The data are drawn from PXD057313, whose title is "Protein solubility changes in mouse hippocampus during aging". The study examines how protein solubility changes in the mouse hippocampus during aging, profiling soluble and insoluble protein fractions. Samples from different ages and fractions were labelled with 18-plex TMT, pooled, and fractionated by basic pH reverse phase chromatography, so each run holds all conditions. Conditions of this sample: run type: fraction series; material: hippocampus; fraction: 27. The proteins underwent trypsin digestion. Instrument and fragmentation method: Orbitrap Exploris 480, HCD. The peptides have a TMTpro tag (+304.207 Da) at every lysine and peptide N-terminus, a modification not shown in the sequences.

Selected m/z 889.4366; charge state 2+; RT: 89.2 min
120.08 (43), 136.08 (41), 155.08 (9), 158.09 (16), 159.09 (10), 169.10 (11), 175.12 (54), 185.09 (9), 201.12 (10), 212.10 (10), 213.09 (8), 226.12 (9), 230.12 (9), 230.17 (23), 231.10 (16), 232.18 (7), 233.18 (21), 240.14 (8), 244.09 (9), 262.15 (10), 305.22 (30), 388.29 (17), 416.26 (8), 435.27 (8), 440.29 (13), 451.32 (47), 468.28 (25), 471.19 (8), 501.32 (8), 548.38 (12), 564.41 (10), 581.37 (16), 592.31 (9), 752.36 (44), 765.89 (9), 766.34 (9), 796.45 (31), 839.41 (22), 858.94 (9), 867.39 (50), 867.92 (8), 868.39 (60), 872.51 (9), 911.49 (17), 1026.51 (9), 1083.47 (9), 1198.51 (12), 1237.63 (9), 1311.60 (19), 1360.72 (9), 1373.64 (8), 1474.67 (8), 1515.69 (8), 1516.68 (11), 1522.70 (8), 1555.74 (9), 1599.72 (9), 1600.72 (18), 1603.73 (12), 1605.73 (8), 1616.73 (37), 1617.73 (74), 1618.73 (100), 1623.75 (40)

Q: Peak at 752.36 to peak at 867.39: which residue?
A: Peak-to-peak difference 115.03; matches aspartate (D), residue mass 115.03.

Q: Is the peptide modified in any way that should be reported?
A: No modification to report.

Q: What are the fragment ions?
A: [(752.36, "y(6)"), (867.39, "y(7) +D"), (1083.47, "y(9) +TD"), (468.28, "b(1) +Y"), (581.37, "b(2) +L"), (796.45, "b(4) +NT"), (911.49, "b(5) +D"), (1026.51, "b(6) +D"), (231.10, "y(2)-H2O"), (440.29, "a(1)"), (120.08, "immonium F"), (136.08, "immonium Y"), (305.22, "whole tag")]

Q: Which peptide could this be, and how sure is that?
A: YLNTDDRAFEET [high, 99%]

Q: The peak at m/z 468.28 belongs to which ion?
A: The ion at m/z 468.28 is b(1), corresponding to the first residue (Y), charge 1+.

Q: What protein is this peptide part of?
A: N-acyl-phosphatidylethanolamine-hydrolyzing phospholipase D (Napepld, Q8BH82), residues 385 to 396.

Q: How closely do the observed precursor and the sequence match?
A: The m/z calculates to 889.4318, so the error is +5.4 ppm.